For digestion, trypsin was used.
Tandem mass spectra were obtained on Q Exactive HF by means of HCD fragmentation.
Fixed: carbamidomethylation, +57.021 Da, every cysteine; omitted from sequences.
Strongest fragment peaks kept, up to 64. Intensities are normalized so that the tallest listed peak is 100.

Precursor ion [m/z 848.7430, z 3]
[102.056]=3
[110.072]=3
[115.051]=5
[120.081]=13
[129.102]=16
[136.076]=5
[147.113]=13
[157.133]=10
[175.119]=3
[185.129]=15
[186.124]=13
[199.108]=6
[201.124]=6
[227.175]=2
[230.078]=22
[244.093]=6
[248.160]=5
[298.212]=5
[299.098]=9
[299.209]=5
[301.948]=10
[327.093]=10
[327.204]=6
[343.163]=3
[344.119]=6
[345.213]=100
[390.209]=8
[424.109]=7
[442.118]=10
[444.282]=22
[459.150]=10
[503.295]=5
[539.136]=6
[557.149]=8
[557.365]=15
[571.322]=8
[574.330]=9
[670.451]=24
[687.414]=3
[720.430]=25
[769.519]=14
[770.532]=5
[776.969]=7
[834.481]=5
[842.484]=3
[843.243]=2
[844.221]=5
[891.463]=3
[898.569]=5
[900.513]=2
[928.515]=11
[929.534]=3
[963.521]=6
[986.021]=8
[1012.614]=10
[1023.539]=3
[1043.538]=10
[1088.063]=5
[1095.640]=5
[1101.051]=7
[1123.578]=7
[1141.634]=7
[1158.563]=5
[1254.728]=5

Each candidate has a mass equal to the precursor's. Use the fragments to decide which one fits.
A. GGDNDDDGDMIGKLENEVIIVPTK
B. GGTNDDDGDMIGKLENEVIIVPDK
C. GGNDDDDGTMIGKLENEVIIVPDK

The answer is A, GGDNDDDGDMIGKLENEVIIVPTK. Compare the matched b and y ions: 23 for A, 2 for B and 9 for C.

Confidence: 0.99
Fragment matches: y(1) +K at 147.113; y(2) +T at 248.160; y(3) +P at 345.213; y(4) +V at 444.282; y(5) +I at 557.365; y(6) +I at 670.451; y(7) +V at 769.519; y(8) +E at 898.569; y(9) +N at 1012.614; y(10) +E at 1141.634; y(10)^2 at 571.322; y(11) +L at 1254.728; y(13)^2 +GK at 720.430; y(14)^2 +I at 776.969; y(15)^2 +M at 842.484; y(17)^2 +GD at 928.515; y(18)^2 +D at 986.021; y(19)^2 +D at 1043.538; y(20)^2 +D at 1101.051; b(2) +GG at 115.051; b(3) +D at 230.078; b(4) +N at 344.119; b(5) +D at 459.150; y(1)-H2O at 129.102; y(3)-H2O at 327.204; b(4)-NH3 at 327.093; b(5)-NH3 at 442.118; b(6)-NH3 at 557.149; b(9)-H2O at 843.243; b(9)-NH3 at 844.221; int. GK at 186.124; int. PT at 199.108; int. II at 227.175; int. EN at 244.093; int. IGK at 299.209; int. NEV at 343.163; imm(E) at 102.056